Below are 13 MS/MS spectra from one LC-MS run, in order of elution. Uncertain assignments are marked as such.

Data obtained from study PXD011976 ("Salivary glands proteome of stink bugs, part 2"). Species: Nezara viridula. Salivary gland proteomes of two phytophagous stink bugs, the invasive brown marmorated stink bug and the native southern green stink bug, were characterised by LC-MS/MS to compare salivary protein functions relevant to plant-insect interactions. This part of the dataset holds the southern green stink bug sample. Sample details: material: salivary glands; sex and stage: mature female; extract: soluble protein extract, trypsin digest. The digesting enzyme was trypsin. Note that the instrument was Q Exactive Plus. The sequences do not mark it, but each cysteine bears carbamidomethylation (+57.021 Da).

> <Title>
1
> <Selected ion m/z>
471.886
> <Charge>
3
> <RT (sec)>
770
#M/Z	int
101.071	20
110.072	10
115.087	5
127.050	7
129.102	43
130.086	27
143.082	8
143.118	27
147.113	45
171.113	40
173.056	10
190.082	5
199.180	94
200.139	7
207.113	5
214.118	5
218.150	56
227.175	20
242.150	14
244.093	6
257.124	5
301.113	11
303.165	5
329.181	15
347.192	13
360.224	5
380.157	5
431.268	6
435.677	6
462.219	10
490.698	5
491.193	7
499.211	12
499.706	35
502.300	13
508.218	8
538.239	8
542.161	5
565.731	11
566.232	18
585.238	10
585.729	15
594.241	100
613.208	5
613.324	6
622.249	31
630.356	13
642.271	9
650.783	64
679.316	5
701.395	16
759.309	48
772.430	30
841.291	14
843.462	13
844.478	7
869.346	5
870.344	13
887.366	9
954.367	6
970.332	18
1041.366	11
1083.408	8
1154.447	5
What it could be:
1. ILGDQQHCDEAK (0.99)
Peaks accounted for: imm Q at 101.071; imm H at 110.072; y1-H2O at 129.102; y1-NH3 at 130.086; int(LG-CO) at 143.118; y1 at 147.113; int(LG) at 171.113; int(GD) at 173.056; a2 at 199.180; y2-H2O at 200.139; y2 at 218.150; b2 at 227.175; int(DQ) at 244.093; int(QQ) at 257.124; int(GDQ) at 301.113; y3-H2O at 329.181; y3 at 347.192; y6^2 at 380.157; y7-NH3^2 at 435.677; y4 at 462.219; y8-H2O^2 at 499.211; y8-NH3^2 at 499.706; y8^2 at 508.218; y9^2 at 565.731; y10-H2O^2 at 585.238; y10-NH3^2 at 585.729; y10^2 at 594.241; y5 at 622.249; y11-NH3^2 at 642.271; y11^2 at 650.783; y6 at 759.309; y7-NH3 at 870.344; y7 at 887.366

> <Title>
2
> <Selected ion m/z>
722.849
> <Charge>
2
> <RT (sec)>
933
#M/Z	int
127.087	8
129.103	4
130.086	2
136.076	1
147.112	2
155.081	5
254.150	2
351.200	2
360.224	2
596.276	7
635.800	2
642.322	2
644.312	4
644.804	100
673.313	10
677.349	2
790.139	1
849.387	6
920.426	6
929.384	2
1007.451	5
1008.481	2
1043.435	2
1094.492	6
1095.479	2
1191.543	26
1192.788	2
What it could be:
1. VGPPSSAGDTTN[+0.9840]NVK (0.90)
Peaks accounted for: int(GP-CO) at 127.087; a2 at 129.103; y1-NH3 at 130.086; y1 at 147.112; int(GP) at 155.081; b3 at 254.150; b4 at 351.200; y3 at 360.224; y12^2 at 596.276; y13-H2O^2 at 635.800; y13^2 at 644.804; y14^2 at 673.313; y6 at 677.349; y8 at 849.387; y9 at 920.426; y10 at 1007.451; y11 at 1094.492; y12 at 1191.543

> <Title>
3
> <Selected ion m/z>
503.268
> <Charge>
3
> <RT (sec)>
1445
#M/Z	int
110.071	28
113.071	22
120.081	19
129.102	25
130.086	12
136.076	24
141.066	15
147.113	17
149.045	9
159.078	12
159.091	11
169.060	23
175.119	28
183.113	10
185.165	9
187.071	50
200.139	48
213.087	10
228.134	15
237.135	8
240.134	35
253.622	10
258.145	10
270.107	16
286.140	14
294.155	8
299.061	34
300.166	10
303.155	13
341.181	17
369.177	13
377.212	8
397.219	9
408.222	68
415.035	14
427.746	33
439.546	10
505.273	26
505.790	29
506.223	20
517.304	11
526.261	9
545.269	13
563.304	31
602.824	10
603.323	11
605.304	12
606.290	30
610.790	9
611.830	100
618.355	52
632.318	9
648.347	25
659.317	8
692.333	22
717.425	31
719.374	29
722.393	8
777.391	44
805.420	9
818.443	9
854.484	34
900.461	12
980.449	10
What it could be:
1. EGVPN[+0.9840]GVHVIQTTR (0.90)
Peaks accounted for: imm H at 110.071; a2 at 159.078; b2-H2O at 169.060; y1 at 175.119; b2 at 187.071; a3 at 258.145; int(PN[+0.9840]G) at 270.107; b3 at 286.140; int(GVH) at 294.155; int(GVPN[+0.9840]) at 369.177; y3 at 377.212; y11^3 at 408.222; y7^2 at 427.746; y4 at 505.273; y9^2 at 505.790; y10^2 at 563.304; y11-H2O^2 at 602.824; y11-NH3^2 at 603.323; int(PN[+0.9840]GVHV) at 605.304; y11^2 at 611.830; y5 at 618.355; y6 at 717.425; y7 at 854.484

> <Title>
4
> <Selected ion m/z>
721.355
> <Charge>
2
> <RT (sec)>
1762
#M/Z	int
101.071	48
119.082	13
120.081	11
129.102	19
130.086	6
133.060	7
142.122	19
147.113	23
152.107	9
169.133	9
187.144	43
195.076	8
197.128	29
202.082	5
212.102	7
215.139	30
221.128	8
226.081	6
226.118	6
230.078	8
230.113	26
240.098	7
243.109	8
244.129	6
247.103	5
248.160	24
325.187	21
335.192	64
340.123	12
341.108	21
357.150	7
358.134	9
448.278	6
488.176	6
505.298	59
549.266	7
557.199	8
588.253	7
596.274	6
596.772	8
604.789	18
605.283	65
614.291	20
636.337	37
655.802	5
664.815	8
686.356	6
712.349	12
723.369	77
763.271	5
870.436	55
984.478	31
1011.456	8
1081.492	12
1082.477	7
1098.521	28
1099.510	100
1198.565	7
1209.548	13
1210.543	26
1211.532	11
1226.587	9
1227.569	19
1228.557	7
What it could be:
1. LTQN[+0.9840]NFSMGLSTK (0.98)
Peaks accounted for: imm Q at 101.071; imm F at 120.081; y1-H2O at 129.102; y1-NH3 at 130.086; y1 at 147.113; a2 at 187.144; b2-H2O at 197.128; int(N[+0.9840]N-CO) at 202.082; int(TQ-H2O) at 212.102; b2 at 215.139; int(N[+0.9840]N) at 230.078; int(TQ) at 230.113; y2 at 248.160; b3-H2O at 325.187; y3 at 335.192; int(QN[+0.9840]N) at 358.134; y4 at 448.278; y5 at 505.298; y11-H2O^2 at 605.283; y11^2 at 614.291; y6 at 636.337; y12-H2O^2 at 655.802; y12^2 at 664.815; p-H2O^2 at 712.349; y7 at 723.369; y8 at 870.436; y9 at 984.478; y10-H2O at 1081.492; y10-NH3 at 1082.477; y10 at 1099.510; y11-H2O at 1209.548; y11-NH3 at 1210.543; y11 at 1227.569

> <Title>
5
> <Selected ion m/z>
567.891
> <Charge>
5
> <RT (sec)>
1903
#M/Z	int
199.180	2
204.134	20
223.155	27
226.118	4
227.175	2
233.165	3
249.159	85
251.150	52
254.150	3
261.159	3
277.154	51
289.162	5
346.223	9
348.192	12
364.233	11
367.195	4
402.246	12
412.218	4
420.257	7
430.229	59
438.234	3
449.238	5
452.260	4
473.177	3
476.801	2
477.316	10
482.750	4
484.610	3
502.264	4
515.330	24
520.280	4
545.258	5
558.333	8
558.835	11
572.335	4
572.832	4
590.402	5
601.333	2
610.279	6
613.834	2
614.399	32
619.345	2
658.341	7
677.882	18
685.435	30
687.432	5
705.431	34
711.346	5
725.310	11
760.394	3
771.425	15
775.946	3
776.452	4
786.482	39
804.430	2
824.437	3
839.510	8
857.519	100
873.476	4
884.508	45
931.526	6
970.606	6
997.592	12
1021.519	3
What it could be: not identified

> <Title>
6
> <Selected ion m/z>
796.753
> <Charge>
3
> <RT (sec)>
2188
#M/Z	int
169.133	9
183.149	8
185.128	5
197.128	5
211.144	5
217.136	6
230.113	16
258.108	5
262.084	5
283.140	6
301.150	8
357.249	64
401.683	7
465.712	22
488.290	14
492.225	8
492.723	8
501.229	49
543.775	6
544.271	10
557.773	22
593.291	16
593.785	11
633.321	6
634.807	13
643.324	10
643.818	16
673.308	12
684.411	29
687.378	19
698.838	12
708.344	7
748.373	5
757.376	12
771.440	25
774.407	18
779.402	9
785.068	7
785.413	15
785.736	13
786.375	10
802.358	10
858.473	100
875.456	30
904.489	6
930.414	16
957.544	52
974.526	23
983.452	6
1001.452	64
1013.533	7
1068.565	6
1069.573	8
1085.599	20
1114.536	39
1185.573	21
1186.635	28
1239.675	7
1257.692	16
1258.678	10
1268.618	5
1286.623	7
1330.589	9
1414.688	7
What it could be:
1. KGEASAEEQALATQVSSPVM[+15.9949]PIK at M+1 (0.75)
2. KGEASAEEQALATQVSSP[+15.9949]VMPIK at M+1 (0.15)
Peaks accounted for, assuming the first: int(PV-CO) at 169.133; int(PI-CO) at 183.149; int(AL) at 185.128; int(PV) at 197.128; int(PI) at 211.144; int(TQ) at 230.113; int(EQ) at 258.108; int(ATQ-H2O) at 283.140; int(ATQ) at 301.150; y3 at 357.249; b8^2 at 401.683; b9^2 at 465.712; b10-H2O^2 at 492.225; b10-H2O^2 isotope at 492.723; b10^2 at 501.229; b6 at 544.271; b11^2 at 557.773; b12^2 at 593.291; b13-H2O^2 at 634.807; b13^2 at 643.818; b7 at 673.308; b14-H2O^2 at 698.838; b15-H2O^2 at 748.373; b15^2 at 757.376; b8 at 802.358; b9 at 930.414; b10-H2O at 983.452; b10 at 1001.452; b11 at 1114.536; b12 at 1185.573; b13-H2O at 1268.618; b13 at 1286.623; b14 at 1414.688

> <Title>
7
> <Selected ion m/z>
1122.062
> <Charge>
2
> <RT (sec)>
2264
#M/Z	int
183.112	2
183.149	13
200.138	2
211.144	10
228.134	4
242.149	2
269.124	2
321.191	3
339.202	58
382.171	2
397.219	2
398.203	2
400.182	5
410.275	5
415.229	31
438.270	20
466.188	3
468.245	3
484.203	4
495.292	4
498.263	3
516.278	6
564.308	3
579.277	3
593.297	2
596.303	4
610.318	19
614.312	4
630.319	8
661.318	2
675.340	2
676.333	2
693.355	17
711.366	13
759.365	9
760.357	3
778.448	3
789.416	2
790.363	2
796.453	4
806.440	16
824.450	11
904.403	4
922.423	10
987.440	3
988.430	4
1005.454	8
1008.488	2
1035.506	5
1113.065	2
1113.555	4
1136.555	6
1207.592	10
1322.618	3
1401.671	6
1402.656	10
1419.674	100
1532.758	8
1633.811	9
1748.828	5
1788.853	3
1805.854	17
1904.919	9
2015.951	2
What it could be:
1. PIQVGDTIPDATLYENTPGNK (0.99)
Peaks accounted for: a2 at 183.149; int(QV-CO) at 200.138; b2 at 211.144; int(QV) at 228.134; int(IQ) at 242.149; int(PGN) at 269.124; b3-H2O at 321.191; b3 at 339.202; y4-H2O at 397.219; y4-NH3 at 398.203; int(QVGD) at 400.182; a4 at 410.275; y4 at 415.229; b4 at 438.270; b5 at 495.292; y5-H2O at 498.263; y5 at 516.278; b6-NH3 at 593.297; b6 at 610.318; y6 at 630.319; int(PDATLY) at 661.318; b7-H2O at 693.355; b7 at 711.366; y7 at 759.365; a8 at 796.453; b8-H2O at 806.440; b8 at 824.450; y8 at 922.423; y19-NH3^2 at 1008.488; y9 at 1035.506; p-H2O^2 at 1113.065; p-NH3^2 at 1113.555; y10 at 1136.555; y11 at 1207.592; y12 at 1322.618; y13-H2O at 1401.671; y13-NH3 at 1402.656; y13 at 1419.674; y14 at 1532.758; y15 at 1633.811; y16 at 1748.828; y17 at 1805.854; y18 at 1904.919; y19-NH3 at 2015.951

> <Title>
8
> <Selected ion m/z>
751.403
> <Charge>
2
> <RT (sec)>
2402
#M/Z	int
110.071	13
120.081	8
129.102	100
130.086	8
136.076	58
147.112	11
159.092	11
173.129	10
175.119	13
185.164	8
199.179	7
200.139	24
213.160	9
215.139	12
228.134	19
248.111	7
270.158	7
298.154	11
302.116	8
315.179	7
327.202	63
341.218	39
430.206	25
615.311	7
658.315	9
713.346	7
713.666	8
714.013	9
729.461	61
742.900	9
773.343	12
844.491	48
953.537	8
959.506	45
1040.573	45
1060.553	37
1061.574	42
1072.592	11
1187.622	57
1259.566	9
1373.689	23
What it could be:
1. KWDLDN[+0.9840]GITLVAR (0.99)
Peaks accounted for: imm W at 159.092; y1 at 175.119; b2-NH3 at 298.154; b2 at 315.179; b3 at 430.206; b5 at 658.315; y7 at 729.461; b6 at 773.343; y8 at 844.491; y9 at 959.506; y10 at 1072.592; y11 at 1187.622; y12 at 1373.689

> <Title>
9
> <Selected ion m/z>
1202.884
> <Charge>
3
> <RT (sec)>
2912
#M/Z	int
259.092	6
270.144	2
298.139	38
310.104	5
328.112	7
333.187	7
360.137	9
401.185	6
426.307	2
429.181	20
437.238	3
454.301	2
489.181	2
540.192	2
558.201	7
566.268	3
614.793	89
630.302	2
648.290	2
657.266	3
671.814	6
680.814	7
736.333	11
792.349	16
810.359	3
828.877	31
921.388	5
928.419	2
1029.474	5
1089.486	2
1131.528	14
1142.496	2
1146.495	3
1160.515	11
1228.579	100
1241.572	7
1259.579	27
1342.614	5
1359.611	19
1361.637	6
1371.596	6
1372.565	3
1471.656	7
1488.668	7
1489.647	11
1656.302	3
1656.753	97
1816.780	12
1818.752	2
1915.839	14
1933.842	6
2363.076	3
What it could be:
1. LGLGIDEDDTMVTEEESVP[+15.9949]AEMPPLEGSAEDASR at M+1 (0.70)
2. LGLGIDEDDTMVTEEESVPAEM[+15.9949]PPLEGSAEDASR at M+1 (0.15)
3. LGLGIDEDDTM[+15.9949]VTEEESVPAEMPPLEGSAEDASR at M+1 (0.05)
Peaks accounted for, assuming the first: int(EE) at 259.092; y3 at 333.187; int(TEE) at 360.137; a5 at 426.307; int(AEMP) at 429.181; int(PPLE) at 437.238; b5 at 454.301; int(TEEE) at 489.181; y11^2 at 566.268; y12^2 at 614.793; y6 at 648.290; y14-NH3^2 at 736.333; y8 at 792.349; y9 at 921.388; b9 at 928.419; b10 at 1029.474; y11 at 1131.528; b11-H2O at 1142.496; b11 at 1160.515; y12 at 1228.579; b12-H2O at 1241.572; b12 at 1259.579; b13-H2O at 1342.614; y13 at 1359.611; b14-H2O at 1471.656; y14 at 1488.668; b14 at 1489.647; b17-H2O at 1816.780; b18-H2O at 1915.839; b18 at 1933.842

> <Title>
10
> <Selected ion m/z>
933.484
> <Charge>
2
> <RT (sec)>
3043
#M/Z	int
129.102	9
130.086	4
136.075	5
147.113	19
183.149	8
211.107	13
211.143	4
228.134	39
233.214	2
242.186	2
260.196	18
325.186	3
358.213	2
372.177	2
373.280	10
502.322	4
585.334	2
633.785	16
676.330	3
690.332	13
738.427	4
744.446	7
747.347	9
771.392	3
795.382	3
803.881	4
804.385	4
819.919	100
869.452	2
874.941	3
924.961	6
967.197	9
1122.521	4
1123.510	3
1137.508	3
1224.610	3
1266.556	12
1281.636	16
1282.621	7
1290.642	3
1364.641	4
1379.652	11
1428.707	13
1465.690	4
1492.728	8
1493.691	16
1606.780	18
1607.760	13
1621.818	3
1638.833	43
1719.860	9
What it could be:
1. VQPLFGTNQDLEELIK + a sodium ion in place of a proton (+21.982 Da) (site open) (0.90)
Peaks accounted for: y1-H2O at 129.102; y1-NH3 at 130.086; y1 at 147.113; int(PL-CO) at 183.149; b2-NH3 at 211.107; int(PL) at 211.143; b2 at 228.134; y2-H2O at 242.186; y2 at 260.196; b3 at 325.186; int(PLF) at 358.213; int(LEE) at 372.177; y3 at 373.280; y4 at 502.322; b5 at 585.334; y6 at 744.446; y13^2 at 771.392; y14^2 at 819.919; y15-H2O^2 at 874.941; p-NH3^2 at 924.961; b10 at 1122.521; y10 at 1224.610; y11 at 1281.636; b12 at 1364.641; y12 at 1428.707; a13 at 1465.690; b13 at 1493.691; b14 at 1606.780; y14-NH3 at 1621.818; y14 at 1638.833; b15 at 1719.860

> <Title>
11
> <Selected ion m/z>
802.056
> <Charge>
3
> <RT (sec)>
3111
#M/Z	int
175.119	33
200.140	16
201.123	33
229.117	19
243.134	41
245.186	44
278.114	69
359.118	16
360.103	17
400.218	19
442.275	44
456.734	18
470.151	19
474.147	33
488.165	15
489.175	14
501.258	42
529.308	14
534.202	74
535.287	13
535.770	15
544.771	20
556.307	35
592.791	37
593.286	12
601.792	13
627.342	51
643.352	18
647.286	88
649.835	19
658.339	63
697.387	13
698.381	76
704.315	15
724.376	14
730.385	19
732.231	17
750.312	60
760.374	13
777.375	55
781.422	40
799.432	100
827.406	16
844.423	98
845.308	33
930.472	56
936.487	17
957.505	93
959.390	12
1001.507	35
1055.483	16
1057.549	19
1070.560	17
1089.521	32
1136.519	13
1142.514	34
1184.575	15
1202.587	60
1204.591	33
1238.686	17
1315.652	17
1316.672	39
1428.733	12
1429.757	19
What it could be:
1. KAVDAAAATMASNILEENDEDLL (0.99)
Peaks accounted for: b2 at 200.140; y2 at 245.186; int(END) at 359.118; int(DED) at 360.103; b9^2 at 400.218; b10-H2O^2 at 456.734; int(NDED) at 474.147; int(EEND) at 488.165; b11^2 at 501.258; b12-H2O^2 at 535.770; b12^2 at 544.771; b6 at 556.307; b13-H2O^2 at 592.791; b13-NH3^2 at 593.286; b13^2 at 601.792; b7 at 627.342; b14-NH3^2 at 649.835; b14^2 at 658.339; b8 at 698.381; b9-H2O at 781.422; b9 at 799.432; b10 at 930.472; y8-NH3 at 959.390; b11 at 1001.507; b13-H2O at 1184.575; b13 at 1202.587; b14 at 1315.652; b15 at 1428.733

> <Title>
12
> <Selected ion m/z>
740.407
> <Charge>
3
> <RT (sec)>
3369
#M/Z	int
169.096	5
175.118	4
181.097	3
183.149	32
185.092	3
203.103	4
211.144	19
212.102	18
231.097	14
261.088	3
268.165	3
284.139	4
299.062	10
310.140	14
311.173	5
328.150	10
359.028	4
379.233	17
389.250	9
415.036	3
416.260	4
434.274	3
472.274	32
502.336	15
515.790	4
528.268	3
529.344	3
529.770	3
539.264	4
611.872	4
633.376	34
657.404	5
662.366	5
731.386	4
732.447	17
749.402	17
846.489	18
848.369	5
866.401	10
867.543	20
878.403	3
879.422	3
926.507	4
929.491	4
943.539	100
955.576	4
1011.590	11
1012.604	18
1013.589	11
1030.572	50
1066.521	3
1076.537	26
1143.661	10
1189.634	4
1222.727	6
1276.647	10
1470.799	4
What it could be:
1. PLPAPWSPTEISPNVMLITR (0.90)
Peaks accounted for: int(PA) at 169.096; y1 at 175.118; a2 at 183.149; int(SP) at 185.092; int(TE-CO) at 203.103; b2 at 211.144; int(PN) at 212.102; int(TE) at 231.097; int(PW) at 284.139; int(PTE-H2O) at 310.140; int(PNV) at 311.173; int(PTE) at 328.150; b4 at 379.233; y3 at 389.250; y8^2 at 472.274; y4 at 502.336; y9^2 at 515.790; int(PTEIS) at 528.268; int(PAPWS) at 539.264; y5 at 633.376; b6 at 662.366; b7-H2O at 731.386; y6 at 732.447; b7 at 749.402; y7 at 846.489; y8-NH3 at 926.507; b9-H2O at 929.491; y8 at 943.539; y9 at 1030.572; b10 at 1076.537; y10 at 1143.661; b11 at 1189.634; b12 at 1276.647; y13 at 1470.799

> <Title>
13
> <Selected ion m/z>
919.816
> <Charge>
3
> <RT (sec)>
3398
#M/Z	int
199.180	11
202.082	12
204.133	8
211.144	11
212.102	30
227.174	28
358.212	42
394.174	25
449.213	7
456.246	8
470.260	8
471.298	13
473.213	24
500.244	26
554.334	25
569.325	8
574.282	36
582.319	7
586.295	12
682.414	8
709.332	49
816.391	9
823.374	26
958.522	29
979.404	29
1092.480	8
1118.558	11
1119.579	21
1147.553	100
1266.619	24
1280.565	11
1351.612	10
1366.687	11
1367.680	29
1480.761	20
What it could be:
1. IIVN[+0.9840]GAILTEPNFNLPNINPAFSCK (0.90)
Peaks accounted for: a2 at 199.180; int(LP) at 211.144; int(PN) at 212.102; b2 at 227.174; y3 at 394.174; int(PNFN) at 473.213; b6 at 569.325; y10^2 at 574.282; int(PNFNL) at 586.295; b7 at 682.414; y6 at 709.332; y7 at 823.374; y10 at 1147.553; b14-NH3 at 1480.761